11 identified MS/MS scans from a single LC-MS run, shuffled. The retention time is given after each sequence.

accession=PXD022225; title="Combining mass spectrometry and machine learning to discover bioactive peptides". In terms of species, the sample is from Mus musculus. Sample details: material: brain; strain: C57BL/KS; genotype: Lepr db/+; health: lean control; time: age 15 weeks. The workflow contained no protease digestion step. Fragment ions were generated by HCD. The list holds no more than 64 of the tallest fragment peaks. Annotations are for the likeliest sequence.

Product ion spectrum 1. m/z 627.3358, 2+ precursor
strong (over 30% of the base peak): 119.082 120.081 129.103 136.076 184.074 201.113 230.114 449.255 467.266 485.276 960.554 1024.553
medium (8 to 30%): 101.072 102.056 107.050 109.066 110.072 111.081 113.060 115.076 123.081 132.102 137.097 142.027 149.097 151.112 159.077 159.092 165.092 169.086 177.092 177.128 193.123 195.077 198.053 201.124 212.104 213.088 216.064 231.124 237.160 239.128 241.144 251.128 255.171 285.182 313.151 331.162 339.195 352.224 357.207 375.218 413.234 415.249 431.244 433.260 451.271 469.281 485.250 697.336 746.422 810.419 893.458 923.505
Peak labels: y1 = 132.10 | y5 = 697.34 | y6 = 810.42 | y7 = 923.51 | y8 = 1024.55 | b2 = 230.11 | b3 = 331.16 | y6-CH4SO = 746.42 | y8-CH4SO = 960.55 | b2-H2O = 212.10 | b2-NH3 = 213.09 | b3-H2O = 313.15 | Imm-Q = 101.07 | Imm-F = 120.08
Peptide candidates: {"TQTILRM[Oxidation]FDL": "99%"}
tR = 76.4 min

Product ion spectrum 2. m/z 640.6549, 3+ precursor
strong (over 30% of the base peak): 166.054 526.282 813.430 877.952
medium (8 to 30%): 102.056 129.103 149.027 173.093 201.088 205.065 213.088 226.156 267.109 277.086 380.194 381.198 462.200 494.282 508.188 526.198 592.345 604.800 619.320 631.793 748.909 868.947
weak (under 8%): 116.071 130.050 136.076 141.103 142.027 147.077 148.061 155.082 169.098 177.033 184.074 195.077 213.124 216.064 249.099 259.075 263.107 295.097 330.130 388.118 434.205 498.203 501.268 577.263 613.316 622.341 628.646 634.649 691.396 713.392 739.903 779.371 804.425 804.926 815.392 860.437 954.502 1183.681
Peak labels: y1 = 166.05 | y2 = 295.10 | y14^2+ = 860.44 | b2 = 201.09 | b3 = 330.13 | b6 = 713.39 | b10 = 1183.68 | b10^2+ = 592.35 | b12^2+ = 691.40 | b13^2+ = 748.91 | b14^2+ = 813.43 | b15^2+ = 877.95 | y2-H2O = 277.09 | b13-H2O^2+ = 739.90 | b14-H2O^2+ = 804.43 | b15-H2O^2+ = 868.95 | a2 = 173.09 | p-CH4SO^3+ = 619.32 | p-H2O^3+ = 634.65 | Imm-E = 102.06 | b14-H2O^2+ M+1 = 804.93
Peptide candidates: {"AEEVKRLKTQPTDEEM[Oxidation]": "99%"}
tR = 15.2 min

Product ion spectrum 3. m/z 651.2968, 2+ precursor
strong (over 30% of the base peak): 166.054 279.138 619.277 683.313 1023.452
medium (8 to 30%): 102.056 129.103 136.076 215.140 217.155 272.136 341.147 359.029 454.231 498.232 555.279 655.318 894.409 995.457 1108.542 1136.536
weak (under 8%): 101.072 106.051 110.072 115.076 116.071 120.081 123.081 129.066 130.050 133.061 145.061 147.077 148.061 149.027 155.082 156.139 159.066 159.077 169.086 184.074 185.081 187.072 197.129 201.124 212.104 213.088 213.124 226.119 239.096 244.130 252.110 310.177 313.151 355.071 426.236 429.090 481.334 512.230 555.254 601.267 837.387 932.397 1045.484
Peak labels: y1 = 166.05 | y2 = 279.14 | y6 = 619.28 | b2 = 272.14 | b4 = 498.23 | b5 = 555.25 | b6 = 683.31 | b8 = 837.39 | b9 = 894.41 | b10 = 1023.45 | b10^2+ = 512.23 | b11 = 1136.54 | y2-CH4SO = 215.14 | y6-CH4SO = 555.28 | y6-H2O = 601.27 | a6 = 655.32 | a10 = 995.46 | a11 = 1108.54 | PG internal = 155.08 | EG-CO internal = 159.08 | EG internal = 187.07 | PGG internal = 212.10 | DP internal = 213.09 | QP internal = 226.12 | PGGE internal = 341.15 | PGGEL internal = 454.23 | Imm-Q = 101.07 | Imm-E = 102.06
Peptide candidates: {"RDPEGQPGGELM[Oxidation]": "99%"}
tR = 18.6 min

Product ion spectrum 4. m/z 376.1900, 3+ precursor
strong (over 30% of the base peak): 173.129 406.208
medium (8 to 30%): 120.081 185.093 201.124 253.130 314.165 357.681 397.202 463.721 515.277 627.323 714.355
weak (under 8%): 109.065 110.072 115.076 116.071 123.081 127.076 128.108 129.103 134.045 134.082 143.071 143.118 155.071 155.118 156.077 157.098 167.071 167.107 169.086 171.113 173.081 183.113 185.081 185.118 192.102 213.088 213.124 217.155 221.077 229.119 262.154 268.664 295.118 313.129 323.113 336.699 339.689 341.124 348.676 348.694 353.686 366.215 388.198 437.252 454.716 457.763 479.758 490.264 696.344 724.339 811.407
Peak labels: y1 = 134.05 | y2 = 221.08 | y4 = 490.26 | y5 = 627.32 | y5^2+ = 314.17 | y6 = 714.36 | y6^2+ = 357.68 | y7 = 811.41 | y7^2+ = 406.21 | y8^2+ = 463.72 | b2 = 201.12 | b7^2+ = 397.20 | y6-H2O = 696.34 | y6-H2O^2+ = 348.68 | y8-H2O^2+ = 454.72 | b2-H2O = 183.11 | b7-H2O^2+ = 388.20 | a2 = 173.13 | PS-CO internal = 157.10 | PS internal = 185.09 | DP internal = 213.09 | LD internal = 229.12 | Imm-H = 110.07
Peptide candidates: {"SLDPSHRISD": "99%"}
tR = 18.7 min

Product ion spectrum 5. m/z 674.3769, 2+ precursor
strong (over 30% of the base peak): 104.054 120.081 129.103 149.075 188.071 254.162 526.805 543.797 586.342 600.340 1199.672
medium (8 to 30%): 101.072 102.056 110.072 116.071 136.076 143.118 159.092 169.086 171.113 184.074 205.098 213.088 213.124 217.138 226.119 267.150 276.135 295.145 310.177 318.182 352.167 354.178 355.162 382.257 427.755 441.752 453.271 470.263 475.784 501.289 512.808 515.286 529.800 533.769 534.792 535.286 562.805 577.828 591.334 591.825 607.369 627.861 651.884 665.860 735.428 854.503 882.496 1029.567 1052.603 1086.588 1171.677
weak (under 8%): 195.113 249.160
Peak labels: y1 = 149.08 | b2 = 254.16 | b3 = 382.26 | b5 = 607.37 | b6 = 735.43 | b7 = 882.50 | b7^2+ = 441.75 | b8 = 1029.57 | b8^2+ = 515.29 | b9 = 1086.59 | b9^2+ = 543.80 | b10 = 1199.67 | b10^2+ = 600.34 | b9-H2O^2+ = 534.79 | b9-NH3^2+ = 535.29 | b10-H2O^2+ = 591.33 | b10-NH3^2+ = 591.83 | a7 = 854.50 | a10 = 1171.68 | p-NH3^2+ = 665.86 | GL-CO internal = 143.12 | GL internal = 171.11 | FG internal = 205.10 | PQ internal = 226.12 | FF-CO internal = 267.15 | QF internal = 276.14 | FF internal = 295.15 | FGL internal = 318.18 | FFG internal = 352.17 | PQQ internal = 354.18 | Imm-Q = 101.07 | Imm-M = 104.05 | Imm-F = 120.08
Peptide candidates: {"RPKPQQFFGLM-[Amidated]": "98%"}
tR = 58.5 min

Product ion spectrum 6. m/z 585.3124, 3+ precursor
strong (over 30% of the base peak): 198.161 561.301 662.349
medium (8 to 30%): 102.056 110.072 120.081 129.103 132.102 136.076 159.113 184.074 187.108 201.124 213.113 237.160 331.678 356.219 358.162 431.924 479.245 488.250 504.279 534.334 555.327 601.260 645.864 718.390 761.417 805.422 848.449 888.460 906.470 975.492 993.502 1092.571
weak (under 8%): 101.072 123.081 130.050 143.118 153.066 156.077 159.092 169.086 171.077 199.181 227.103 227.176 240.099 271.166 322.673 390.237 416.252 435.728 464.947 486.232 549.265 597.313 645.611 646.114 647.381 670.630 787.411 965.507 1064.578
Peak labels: y1 = 132.10 | y4 = 504.28 | y5 = 561.30 | y6 = 662.35 | y6^2+ = 331.68 | y7 = 761.42 | y8 = 848.45 | b1 = 130.05 | b5 = 555.33 | b6 = 718.39 | b7 = 805.42 | b8 = 906.47 | b9 = 993.50 | b10 = 1092.57 | b11^2+ = 597.31 | y6-H2O^2+ = 322.67 | b7-H2O = 787.41 | b8-H2O = 888.46 | b9-H2O = 975.49 | b9-H2O^2+ = 488.25 | a1 = 102.06 | a9 = 965.51 | a10 = 1064.58 | SV-CO internal = 159.11 | SV internal = 187.11 | VT internal = 201.12 | Imm-Y = 136.08
Peptide candidates: {"[Acetyl]-SGLRVYSTSVTGSREI": "99%"}
tR = 59.3 min

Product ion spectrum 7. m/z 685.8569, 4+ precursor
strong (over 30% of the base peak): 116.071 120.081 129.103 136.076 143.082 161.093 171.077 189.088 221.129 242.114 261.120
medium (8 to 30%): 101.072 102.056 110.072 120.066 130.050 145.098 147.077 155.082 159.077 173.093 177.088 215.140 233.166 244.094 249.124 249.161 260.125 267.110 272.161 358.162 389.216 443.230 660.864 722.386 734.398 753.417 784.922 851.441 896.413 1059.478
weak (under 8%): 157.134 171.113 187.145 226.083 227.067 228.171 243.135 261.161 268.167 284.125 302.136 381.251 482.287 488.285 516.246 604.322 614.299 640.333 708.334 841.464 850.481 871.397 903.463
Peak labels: y1 = 147.08 | y2 = 261.12 | y3 = 389.22 | y4 = 488.29 | y6 = 722.39 | y7 = 850.48 | y8^2+ = 482.29 | y10^2+ = 604.32 | y11^2+ = 660.86 | y12^2+ = 734.40 | y13^2+ = 784.92 | y14^2+ = 841.46 | y21^3+ = 851.44 | b2 = 189.09 | b3 = 260.13 | b8 = 896.41 | b9 = 1059.48 | y1-NH3 = 130.05 | y2-NH3 = 244.09 | b2-H2O = 171.08 | b3-H2O = 242.11 | a2 = 161.09 | TA-CO internal = 145.10 | TA-H2O internal = 155.08 | TA internal = 173.09 | IT-CO internal = 187.15 | IT internal = 215.14 | TF-CO internal = 221.13 | VK internal = 228.17 | FL-CO internal = 233.17 | LE internal = 243.14 | TF internal = 249.12 | FL internal = 261.16 | EH internal = 267.11 | LED internal = 358.16 | Imm-Q = 101.07 | Imm-E = 102.06 | Imm-H = 110.07 | Imm-F = 120.08 | Imm-Y = 136.08
Peptide candidates: {"STALEHQEYITFLEDLKSFVKNQ": "99%"}
tR = 101.3 min

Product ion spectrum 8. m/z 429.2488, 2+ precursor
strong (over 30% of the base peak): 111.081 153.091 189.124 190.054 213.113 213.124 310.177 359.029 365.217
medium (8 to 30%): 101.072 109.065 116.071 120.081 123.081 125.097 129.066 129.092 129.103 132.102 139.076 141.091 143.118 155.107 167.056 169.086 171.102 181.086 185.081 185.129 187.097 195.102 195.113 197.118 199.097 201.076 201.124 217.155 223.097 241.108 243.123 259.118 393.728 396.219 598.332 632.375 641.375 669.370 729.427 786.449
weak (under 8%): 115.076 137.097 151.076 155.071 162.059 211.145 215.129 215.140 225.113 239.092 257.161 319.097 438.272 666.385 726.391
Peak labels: y1 = 132.10 | y2 = 189.12 | y6 = 632.38 | y7 = 729.43 | y7^2+ = 365.22 | y8 = 786.45 | y8^2+ = 393.73 | b2 = 129.07 | b7 = 669.37 | b8 = 726.39 | a2 = 101.07 | a7 = 641.38 | PSRTVG internal = 598.33
Peptide candidates: {"AGPSRTVGL": "99%"}
tR = 23.7 min

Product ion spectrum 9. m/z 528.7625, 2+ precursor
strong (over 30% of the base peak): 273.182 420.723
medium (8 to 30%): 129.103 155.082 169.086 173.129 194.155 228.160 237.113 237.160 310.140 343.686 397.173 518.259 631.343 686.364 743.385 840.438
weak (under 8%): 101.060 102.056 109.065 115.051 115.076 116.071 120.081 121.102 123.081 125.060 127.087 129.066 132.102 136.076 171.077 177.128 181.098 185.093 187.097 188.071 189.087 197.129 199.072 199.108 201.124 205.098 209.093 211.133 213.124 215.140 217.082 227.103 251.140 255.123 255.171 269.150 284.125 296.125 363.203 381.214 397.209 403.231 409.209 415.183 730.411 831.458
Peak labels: y1 = 205.10 | y5 = 686.36 | y5^2+ = 343.69 | y6 = 743.39 | y7 = 840.44 | y7^2+ = 420.72 | b2 = 217.08 | b2-H2O = 199.07 | b3-H2O = 296.13 | a1 = 102.06 | a2 = 189.09 | GPE internal = 284.13
Peptide candidates: {"ESPGPERVW": "98%"}
tR = 36.9 min

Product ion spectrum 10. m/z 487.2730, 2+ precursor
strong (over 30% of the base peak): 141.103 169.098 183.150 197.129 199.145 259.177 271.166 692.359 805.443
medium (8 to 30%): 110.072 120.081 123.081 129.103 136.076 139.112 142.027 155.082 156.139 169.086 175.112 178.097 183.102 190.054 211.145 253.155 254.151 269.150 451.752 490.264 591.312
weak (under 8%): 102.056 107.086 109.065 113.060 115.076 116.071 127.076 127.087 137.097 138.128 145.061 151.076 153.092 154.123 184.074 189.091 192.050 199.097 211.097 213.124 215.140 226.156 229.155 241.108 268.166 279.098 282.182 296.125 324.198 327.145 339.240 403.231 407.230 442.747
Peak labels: y3 = 403.23 | y4 = 490.26 | y5 = 591.31 | y6 = 692.36 | y7 = 805.44 | y8^2+ = 451.75 | b2 = 169.10 | b3 = 282.18 | y8-H2O^2+ = 442.75 | a2 = 141.10 | Imm-E = 102.06
Peptide candidates: {"APITTSRVE": "99%"}
tR = 17.3 min

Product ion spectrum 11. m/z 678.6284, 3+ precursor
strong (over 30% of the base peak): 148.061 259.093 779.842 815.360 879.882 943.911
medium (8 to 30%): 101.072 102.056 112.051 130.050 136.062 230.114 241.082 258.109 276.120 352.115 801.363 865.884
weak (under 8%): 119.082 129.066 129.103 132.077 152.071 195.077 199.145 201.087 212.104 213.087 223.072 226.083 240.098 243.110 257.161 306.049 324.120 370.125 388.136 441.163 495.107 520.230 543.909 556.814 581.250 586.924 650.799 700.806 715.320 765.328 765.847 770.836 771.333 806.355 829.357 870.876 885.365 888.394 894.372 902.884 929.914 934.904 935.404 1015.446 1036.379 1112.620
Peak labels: y1 = 148.06 | y2 = 276.12 | y14^2+ = 902.88 | b2 = 230.11 | b8 = 1015.45 | b10^2+ = 650.80 | b11^2+ = 715.32 | b12^2+ = 779.84 | b13^2+ = 815.36 | b14^2+ = 879.88 | b15^2+ = 943.91 | y1-H2O = 130.05 | y2-H2O = 258.11 | y2-NH3 = 259.09 | y3-NH3 = 388.14 | y12-H2O^2+ = 765.33 | y14-NH3^2+ = 894.37 | b2-H2O = 212.10 | b2-NH3 = 213.09 | b12-H2O^2+ = 770.84 | b12-NH3^2+ = 771.33 | b13-H2O^2+ = 806.36 | b14-H2O^2+ = 870.88 | b15-H2O^2+ = 934.90 | b15-NH3^2+ = 935.40 | EA internal = 201.09 | Imm-Q = 101.07 | Imm-E = 102.06
Peptide candidates: {"TQQERENEREEEAEQE": "99%"}
tR = 10.0 min